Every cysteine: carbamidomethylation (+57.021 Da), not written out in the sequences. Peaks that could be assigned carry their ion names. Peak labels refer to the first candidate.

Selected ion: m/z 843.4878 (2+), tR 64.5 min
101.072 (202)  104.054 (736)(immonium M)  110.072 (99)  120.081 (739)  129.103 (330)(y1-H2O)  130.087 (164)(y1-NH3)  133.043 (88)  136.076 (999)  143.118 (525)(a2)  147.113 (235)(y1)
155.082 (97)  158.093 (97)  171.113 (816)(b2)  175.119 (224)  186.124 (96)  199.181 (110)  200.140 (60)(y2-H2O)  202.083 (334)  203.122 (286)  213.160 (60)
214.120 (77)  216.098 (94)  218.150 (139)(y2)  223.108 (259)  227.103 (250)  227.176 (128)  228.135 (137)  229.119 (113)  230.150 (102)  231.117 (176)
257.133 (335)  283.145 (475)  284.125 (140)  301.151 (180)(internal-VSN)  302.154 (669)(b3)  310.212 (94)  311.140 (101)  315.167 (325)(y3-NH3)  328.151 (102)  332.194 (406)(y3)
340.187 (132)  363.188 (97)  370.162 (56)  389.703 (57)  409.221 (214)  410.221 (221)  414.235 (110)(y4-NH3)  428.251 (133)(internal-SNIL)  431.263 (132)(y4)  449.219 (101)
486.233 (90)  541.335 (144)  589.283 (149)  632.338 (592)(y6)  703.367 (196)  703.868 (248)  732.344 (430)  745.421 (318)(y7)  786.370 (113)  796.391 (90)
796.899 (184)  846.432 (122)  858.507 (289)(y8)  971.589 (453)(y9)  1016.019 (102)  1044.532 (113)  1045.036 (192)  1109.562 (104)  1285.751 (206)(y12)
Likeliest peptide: AVMVSNILLISNVNAK - almost certain, 99%
Molecular formula: C74H132N20O22S
Calculated mass: 1684.9546 Da
Bonds covered: 11 of 15
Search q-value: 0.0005
Precursor neutral mass: 1684.961 Da

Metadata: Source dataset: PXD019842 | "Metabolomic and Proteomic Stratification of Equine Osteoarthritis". The sample under study is from Equus caballus. Conditions of this sample: material: synovial fluid; extract: ProteoMiner depleted. The digesting enzyme was trypsin. These spectra were measured on Q Exactive.